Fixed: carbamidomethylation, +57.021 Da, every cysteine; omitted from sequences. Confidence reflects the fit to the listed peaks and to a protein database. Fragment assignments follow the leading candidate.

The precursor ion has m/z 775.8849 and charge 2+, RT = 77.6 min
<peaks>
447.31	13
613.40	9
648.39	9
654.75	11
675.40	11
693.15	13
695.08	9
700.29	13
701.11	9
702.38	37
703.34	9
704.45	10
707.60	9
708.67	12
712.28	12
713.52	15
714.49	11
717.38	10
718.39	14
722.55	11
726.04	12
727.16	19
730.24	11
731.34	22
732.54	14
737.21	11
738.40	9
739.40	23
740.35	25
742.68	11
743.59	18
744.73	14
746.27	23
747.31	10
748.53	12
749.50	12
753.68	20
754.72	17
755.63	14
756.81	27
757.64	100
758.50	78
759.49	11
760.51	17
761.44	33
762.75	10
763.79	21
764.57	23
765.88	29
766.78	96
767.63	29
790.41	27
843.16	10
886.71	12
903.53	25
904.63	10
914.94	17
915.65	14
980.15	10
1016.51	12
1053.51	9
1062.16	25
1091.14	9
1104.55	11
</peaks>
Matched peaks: 447.31 -> y4, 675.40 -> y6, 790.41 -> y7, 903.53 -> y8, 1016.51 -> y9, 648.39 -> b5, 761.44 -> b6, 1104.55 -> b9, 702.38 -> y12-H2O^2+, 766.78 -> prec-H2O^2+, 904.63 -> y8 iso1
Best hit: ELYEILDDINTGR
Confidence: 0.99
Theoretical neutral mass: 1549.7624 Da | Precursor error: -4.6 ppm | Backbone bonds with an ion: 5 of 12 | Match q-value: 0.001 | Source protein: LMP1 (lmp1, Q9AHK5) | Precursor neutral mass: 1549.755 Da | Order not fixed by the main ion series: E1-E4, D8-I9, N10-R13

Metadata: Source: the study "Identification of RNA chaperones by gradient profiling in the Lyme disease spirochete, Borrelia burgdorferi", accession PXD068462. organism=Borreliella burgdorferi. Cell lysate separated on 10-40% glycerol gradient into 20 fractions; filter-aided SDS/urea digestion with trypsin, C18 desalting; nanoAcquity BEH C18 nanoLC, LTQ Orbitrap Velos, top-10 data-dependent CID, label-free. Recorded for this sample: run type: fraction series; strain: B31-5A4; material: cell lysate; medium: BSK-II medium; extract: glycerol gradient 10-40% fraction; fraction: fraction 1. Proteins were digested with trypsin. These are CID spectra acquired on LTQ Orbitrap Velos. MS2 resolution: low (0.5 m/z tolerance).